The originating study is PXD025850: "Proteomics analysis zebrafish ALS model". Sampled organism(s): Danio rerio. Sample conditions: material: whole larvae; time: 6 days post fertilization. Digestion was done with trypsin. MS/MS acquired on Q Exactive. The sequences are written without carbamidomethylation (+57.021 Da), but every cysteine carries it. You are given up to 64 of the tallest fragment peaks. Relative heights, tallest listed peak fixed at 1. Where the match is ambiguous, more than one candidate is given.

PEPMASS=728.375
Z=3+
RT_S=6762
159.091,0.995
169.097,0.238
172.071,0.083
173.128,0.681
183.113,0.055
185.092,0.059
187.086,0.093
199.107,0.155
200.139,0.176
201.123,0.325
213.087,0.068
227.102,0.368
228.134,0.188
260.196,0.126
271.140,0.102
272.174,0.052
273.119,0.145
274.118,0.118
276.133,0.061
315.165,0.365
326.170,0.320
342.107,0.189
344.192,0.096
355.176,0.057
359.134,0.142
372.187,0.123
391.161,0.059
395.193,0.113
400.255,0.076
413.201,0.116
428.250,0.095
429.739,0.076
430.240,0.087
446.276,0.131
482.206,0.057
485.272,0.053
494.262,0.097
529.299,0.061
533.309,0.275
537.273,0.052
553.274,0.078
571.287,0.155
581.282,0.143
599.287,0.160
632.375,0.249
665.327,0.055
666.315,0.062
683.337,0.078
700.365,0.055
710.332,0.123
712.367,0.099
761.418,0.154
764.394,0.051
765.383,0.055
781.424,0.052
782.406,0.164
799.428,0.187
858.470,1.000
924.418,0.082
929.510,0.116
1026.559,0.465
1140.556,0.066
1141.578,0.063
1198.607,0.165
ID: SLNLTGNVWGDPAPEVSWIK, 0.99
Mods: none | Formula: C100H151N25O30 | Cleavages seen: 16 of 19 | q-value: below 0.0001 | From protein: Myomesin 1A (skelemin) (myom1a, A0A8M1NUG4) | Location: 1398-1417 | Protein's organism: Danio rerio | Measured neutral mass: 2182.103 Da | Stretches of unproven order: S1-L2, G6-N7, I19-K20
Matched peaks:
m/z 159.09: W immonium
m/z 169.10: int. PA
m/z 172.07: int. GN
m/z 173.13: a2
m/z 183.11: b2-H2O
m/z 185.09: int. DP-CO
m/z 199.11: int. PE-CO
m/z 200.14: int. LN-CO
m/z 201.12: b2
m/z 213.09: int. DP
m/z 227.10: int. PE
m/z 228.13: int. LN
m/z 260.20: y2
m/z 271.14: int. GNV
m/z 273.12: int. TGN
m/z 274.12: int. SW
m/z 315.17: b3
m/z 326.17: int. PEV
m/z 359.13: int. WGD
m/z 372.19: int. TGNV
m/z 395.19: int. PAPE
m/z 400.26: a4
m/z 413.20: int. PEVS
m/z 428.25: b4
m/z 429.74: y7++
m/z 446.28: y3
m/z 494.26: int. PAPEV
m/z 529.30: b5
m/z 533.31: y4
m/z 632.38: y5
m/z 683.34: b7-NH3
m/z 700.37: b7
m/z 712.37: int. PEVSWI
m/z 761.42: y6
m/z 781.42: b8-H2O
m/z 782.41: b8-NH3
m/z 799.43: b8
m/z 858.47: y7
m/z 929.51: y8
m/z 1026.56: y9
m/z 1141.58: y10
m/z 1198.61: y11